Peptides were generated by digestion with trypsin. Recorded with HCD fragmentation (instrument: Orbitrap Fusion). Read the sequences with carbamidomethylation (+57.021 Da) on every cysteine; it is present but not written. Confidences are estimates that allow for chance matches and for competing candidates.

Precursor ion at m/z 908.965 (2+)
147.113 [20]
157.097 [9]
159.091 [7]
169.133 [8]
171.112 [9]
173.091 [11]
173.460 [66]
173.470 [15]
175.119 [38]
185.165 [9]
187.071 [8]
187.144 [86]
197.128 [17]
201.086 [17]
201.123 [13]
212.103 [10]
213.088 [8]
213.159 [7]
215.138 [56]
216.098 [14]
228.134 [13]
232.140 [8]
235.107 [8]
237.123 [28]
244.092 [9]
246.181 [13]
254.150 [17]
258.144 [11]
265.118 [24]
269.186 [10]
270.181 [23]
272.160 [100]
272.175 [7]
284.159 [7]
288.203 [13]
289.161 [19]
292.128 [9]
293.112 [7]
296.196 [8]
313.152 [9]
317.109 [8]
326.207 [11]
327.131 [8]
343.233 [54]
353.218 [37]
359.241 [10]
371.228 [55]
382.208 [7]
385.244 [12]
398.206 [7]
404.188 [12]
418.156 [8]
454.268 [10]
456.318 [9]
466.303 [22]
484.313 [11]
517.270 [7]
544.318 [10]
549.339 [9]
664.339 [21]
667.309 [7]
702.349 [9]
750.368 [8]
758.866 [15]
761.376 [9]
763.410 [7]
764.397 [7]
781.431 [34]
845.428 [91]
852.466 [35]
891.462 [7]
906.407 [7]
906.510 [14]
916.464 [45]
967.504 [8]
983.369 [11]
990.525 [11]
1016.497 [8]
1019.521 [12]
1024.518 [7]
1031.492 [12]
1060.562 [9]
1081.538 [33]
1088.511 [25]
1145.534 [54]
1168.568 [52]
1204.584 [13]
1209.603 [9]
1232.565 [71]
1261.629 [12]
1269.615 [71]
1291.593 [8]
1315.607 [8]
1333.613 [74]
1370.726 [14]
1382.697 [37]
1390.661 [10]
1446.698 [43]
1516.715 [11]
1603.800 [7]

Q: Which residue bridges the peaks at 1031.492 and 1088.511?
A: Difference 57.019, in line with glycine (G) (residue mass 57.021).

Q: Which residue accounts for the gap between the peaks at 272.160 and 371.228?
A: The gap comes to 99.068. The residue that fits is valine (V), residue mass 99.068.

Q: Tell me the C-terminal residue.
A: Residue: arginine (R).

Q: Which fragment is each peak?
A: 157.097 int. GV | 171.112 int. IG | 175.119 y1+ | 185.165 int. VL-CO | 187.071 int. DA | 187.144 a2+ | 197.128 b2-H2O+ | 213.159 int. VL | 215.138 b2+ | 244.092 int. GDA | 254.150 b3-H2O+ | 270.181 int. IGV | 272.160 b3+ | 288.203 y2+ | 317.109 int. SGGD | 343.233 a4+ | 353.218 b4-H2O+ | 359.241 y3+ | 371.228 b4+ | 456.318 a5+ | 466.303 b5-H2O+ | 484.313 b5+ | 544.318 y5+ | 667.309 y14++ | 781.431 y8-CH4SO+ | 845.428 y8+ | 852.466 y9-CH4SO+ | 916.464 y9+ | 1024.518 y11-CH4SO+ | 1031.492 y10+ | 1081.538 y12-CH4SO+ | 1088.511 y11+ | 1145.534 y12+ | 1168.568 y13-CH4SO+ | 1209.603 b14-CH4SO+ | 1232.565 y13+ | 1269.615 y14-CH4SO+ | 1315.607 y14-H2O+ | 1333.613 y14+ | 1382.697 y15-CH4SO+ | 1446.698 y15+

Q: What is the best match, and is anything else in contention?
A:
1) TIGVLTSGGDAPGM[+15.9949]NAAIR (98%)

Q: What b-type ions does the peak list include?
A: b2, b3, b4 and b5.